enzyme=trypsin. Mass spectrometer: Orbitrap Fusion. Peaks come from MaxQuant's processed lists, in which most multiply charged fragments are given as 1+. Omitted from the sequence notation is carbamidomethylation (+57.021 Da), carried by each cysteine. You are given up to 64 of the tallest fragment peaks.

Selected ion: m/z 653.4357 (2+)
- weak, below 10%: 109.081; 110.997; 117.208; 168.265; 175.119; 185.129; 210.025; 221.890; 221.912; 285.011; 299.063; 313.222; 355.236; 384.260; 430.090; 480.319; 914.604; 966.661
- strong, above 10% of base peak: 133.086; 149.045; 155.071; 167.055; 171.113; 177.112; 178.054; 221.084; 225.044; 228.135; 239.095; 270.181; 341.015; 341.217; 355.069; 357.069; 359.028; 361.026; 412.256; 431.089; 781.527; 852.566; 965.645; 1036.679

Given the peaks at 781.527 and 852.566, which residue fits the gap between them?
Between the peaks lies a gap of 71.039, matching alanine (A), for which the residue mass is 71.037.

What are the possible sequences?
* LGVALAPLLLGLR (99%)

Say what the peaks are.
b2 = 171.113, y1 = 175.119, internal-GVA = 228.135, b3 = 270.181, a4 = 313.222, b4 = 341.217, internal-VALA = 355.236, y7 = 781.527, y8 = 852.566, y9 = 965.645, y10 = 1036.679